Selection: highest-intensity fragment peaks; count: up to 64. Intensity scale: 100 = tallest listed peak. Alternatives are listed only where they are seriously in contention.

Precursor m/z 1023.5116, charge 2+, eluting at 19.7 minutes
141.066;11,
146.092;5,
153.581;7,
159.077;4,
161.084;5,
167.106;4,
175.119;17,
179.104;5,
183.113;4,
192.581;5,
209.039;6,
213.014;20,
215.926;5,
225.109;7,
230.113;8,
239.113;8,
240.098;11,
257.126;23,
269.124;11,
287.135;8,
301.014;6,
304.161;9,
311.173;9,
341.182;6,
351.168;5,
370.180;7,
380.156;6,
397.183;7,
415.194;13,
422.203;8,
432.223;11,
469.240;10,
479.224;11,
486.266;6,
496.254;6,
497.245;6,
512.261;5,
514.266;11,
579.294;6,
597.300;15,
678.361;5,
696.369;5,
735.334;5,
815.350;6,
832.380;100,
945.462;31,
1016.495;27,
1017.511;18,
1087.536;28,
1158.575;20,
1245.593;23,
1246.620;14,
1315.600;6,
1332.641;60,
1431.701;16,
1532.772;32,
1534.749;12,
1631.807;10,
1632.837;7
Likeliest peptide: GTQQVTVSSAAALPSSEQER
How sure: secure
Chemical formula: C83H140N26O34
Bonds covered: 16 of 19
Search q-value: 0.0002
Protein: ATP synthase subunit delta (atpH, A0A0K2G789)
Location: 125-144
Organism: Nitrospira moscoviensis
Precursor neutral mass: 2045.009 Da
Residues whose order the peaks leave open: G1-T2, S15-E17
Fragment ions:
141.066;11 "b2-H2O",
146.092;5 "unassigned",
153.581;7 "unassigned",
159.077;4 "b2",
161.084;5 "unassigned",
167.106;4 "unassigned",
175.119;17 "y1",
179.104;5 "unassigned",
183.113;4 "unassigned",
192.581;5 "unassigned",
209.039;6 "unassigned",
213.014;20 "unassigned",
215.926;5 "unassigned",
225.109;7 "unassigned",
230.113;8 "int(TQ)",
239.113;8 "unassigned",
240.098;11 "unassigned",
257.126;23 "int(QQ)",
269.124;11 "b3-H2O",
287.135;8 "b3",
301.014;6 "unassigned",
304.161;9 "y2",
311.173;9 "unassigned",
341.182;6 "unassigned",
351.168;5 "unassigned",
370.180;7 "unassigned",
380.156;6 "unassigned",
397.183;7 "b4-H2O",
415.194;13 "b4",
422.203;8 "unassigned",
432.223;11 "y3",
469.240;10 "unassigned",
479.224;11 "unassigned",
486.266;6 "a5",
496.254;6 "b5-H2O",
497.245;6 "unassigned",
512.261;5 "unassigned",
514.266;11 "b5",
579.294;6 "unassigned",
597.300;15 "b6-H2O",
678.361;5 "unassigned",
696.369;5 "b7-H2O",
735.334;5 "y6",
815.350;6 "y7-NH3",
832.380;100 "y7",
945.462;31 "y8",
1016.495;27 "y9",
1017.511;18 "unassigned",
1087.536;28 "y10",
1158.575;20 "y11",
1245.593;23 "y12",
1246.620;14 "unassigned",
1315.600;6 "y13-NH3",
1332.641;60 "y13",
1431.701;16 "y14",
1532.772;32 "y15",
1534.749;12 "unassigned",
1631.807;10 "y16",
1632.837;7 "unassigned"

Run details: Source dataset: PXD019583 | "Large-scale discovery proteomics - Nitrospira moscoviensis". Derived from Nitrospira moscoviensis. The sample: strain: M-1; genome: NZ_CP011801.1; material: cells; medium: NOB mineral salts medium with nitrite; setting: membrane bioreactor, steady state; extract: membrane protein fraction (DDM solubilised). The digestion used trypsin. Source instrument: Q Exactive.